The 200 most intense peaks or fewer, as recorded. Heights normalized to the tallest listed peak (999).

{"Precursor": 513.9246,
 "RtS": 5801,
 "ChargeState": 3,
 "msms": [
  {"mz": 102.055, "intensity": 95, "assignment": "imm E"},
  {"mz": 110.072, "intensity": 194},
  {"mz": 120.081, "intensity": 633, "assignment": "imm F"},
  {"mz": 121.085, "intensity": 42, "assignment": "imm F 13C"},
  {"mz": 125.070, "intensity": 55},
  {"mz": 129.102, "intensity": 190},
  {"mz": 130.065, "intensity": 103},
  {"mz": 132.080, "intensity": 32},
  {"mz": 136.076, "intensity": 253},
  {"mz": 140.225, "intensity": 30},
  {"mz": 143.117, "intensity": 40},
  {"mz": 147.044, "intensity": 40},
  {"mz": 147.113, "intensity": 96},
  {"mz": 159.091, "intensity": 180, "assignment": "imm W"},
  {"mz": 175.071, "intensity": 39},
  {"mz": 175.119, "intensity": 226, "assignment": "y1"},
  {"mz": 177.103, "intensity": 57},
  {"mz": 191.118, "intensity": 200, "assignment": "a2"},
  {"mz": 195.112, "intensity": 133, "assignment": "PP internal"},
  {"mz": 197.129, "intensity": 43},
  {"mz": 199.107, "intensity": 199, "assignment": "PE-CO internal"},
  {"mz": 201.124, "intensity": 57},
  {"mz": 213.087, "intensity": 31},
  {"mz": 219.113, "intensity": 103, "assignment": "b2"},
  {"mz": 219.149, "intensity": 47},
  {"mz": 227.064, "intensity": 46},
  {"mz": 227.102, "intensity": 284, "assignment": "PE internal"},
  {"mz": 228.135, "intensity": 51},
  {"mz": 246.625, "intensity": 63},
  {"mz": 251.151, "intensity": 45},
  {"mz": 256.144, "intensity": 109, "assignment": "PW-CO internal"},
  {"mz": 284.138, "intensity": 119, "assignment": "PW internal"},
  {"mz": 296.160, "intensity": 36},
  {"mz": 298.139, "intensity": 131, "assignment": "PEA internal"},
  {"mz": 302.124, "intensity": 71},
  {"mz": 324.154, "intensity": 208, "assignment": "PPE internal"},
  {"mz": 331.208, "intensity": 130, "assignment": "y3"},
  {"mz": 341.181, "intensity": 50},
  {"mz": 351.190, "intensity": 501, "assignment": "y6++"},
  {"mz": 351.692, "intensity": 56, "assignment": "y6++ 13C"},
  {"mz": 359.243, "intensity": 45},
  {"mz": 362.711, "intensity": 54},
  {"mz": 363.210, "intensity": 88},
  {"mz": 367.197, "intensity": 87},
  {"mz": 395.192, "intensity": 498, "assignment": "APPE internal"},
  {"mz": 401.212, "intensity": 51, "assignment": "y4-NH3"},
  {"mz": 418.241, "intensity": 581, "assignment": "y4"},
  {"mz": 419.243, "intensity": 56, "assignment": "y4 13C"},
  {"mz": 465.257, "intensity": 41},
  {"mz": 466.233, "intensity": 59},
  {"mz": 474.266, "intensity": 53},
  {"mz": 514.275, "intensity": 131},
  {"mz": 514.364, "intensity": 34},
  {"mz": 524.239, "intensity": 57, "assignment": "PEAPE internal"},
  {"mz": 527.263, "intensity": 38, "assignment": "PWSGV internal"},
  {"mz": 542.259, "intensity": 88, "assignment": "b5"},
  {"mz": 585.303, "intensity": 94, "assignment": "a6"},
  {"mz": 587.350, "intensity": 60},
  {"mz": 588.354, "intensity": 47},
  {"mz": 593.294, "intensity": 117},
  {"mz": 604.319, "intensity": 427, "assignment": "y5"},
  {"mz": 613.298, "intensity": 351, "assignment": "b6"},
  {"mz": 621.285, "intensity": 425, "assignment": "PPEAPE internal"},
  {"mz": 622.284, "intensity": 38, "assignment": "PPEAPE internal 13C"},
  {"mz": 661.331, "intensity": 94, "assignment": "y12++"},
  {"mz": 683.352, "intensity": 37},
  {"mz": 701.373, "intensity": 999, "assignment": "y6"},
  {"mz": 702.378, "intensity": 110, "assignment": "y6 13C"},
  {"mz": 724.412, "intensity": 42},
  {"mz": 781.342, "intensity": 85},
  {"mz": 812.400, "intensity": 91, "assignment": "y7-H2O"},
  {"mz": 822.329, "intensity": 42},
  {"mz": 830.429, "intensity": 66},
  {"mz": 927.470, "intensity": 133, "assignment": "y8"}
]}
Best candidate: FAPPEAPEPWSGVR
ID confidence: 0.99
Modifications: none | Elemental formula: C72H102N18O20 | Theoretical neutral mass: 1538.7518 Da | Intensity explained: 73% | Order taken from the database: F1-A2, P3-E5, P7-E8, G12-V13

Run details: Sample source (organism): Mus musculus. Recorded for this sample: genotype: wild type; material: kidney; extract: integral membrane fraction (carbonate-extracted); time: adult. The digesting enzyme was trypsin.